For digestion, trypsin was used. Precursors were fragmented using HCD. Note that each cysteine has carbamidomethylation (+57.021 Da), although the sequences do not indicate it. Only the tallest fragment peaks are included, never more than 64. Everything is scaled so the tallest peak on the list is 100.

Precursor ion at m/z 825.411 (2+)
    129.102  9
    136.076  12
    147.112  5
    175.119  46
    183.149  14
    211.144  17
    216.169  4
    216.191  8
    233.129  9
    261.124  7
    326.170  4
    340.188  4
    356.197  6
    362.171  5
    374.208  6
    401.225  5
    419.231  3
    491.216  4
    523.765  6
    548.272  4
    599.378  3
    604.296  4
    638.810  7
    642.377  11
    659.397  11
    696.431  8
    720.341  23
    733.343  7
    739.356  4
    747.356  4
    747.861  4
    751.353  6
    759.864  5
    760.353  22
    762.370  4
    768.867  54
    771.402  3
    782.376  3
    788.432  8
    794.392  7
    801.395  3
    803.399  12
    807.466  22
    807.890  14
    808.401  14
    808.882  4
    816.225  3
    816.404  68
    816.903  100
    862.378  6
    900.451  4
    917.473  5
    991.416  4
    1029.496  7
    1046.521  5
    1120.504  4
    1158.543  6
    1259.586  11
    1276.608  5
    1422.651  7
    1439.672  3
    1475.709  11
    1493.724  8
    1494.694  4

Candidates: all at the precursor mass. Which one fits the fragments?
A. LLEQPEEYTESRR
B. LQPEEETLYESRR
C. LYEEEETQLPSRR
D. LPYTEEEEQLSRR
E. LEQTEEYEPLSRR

Final answer: D, LPYTEEEEQLSRR. Ion matches (b and y): 3 for A, 3 for B, 3 for C, 18 for D and 3 for E.

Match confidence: 99%
Marked peaks: y1 = 175.12, y5 = 659.40, y6 = 788.43, y7 = 917.47, y8 = 1046.52, y8++ = 523.77, y10 = 1276.61, y10++ = 638.81, y11 = 1439.67, y11++ = 720.34, y12++ = 768.87, b2 = 211.14, b3 = 374.21, b5 = 604.30, b6 = 733.34, b7 = 862.38, b8 = 991.42, b12 = 1475.71, y3-NH3 = 401.23, y5-NH3 = 642.38, y6-NH3 = 771.40, y7-NH3 = 900.45, y8-NH3 = 1029.50, y9-NH3 = 1158.54, y10-NH3 = 1259.59, y11-NH3 = 1422.65, y12-H2O++ = 759.86, y12-NH3++ = 760.35, b3-H2O = 356.20, a2 = 183.15, p-H2O++ = 816.40, p-NH3++ = 816.90, int. PY-CO = 233.13, int. PY = 261.12, int. PYT = 362.17, int. PYTE = 491.22, Imm-Y = 136.08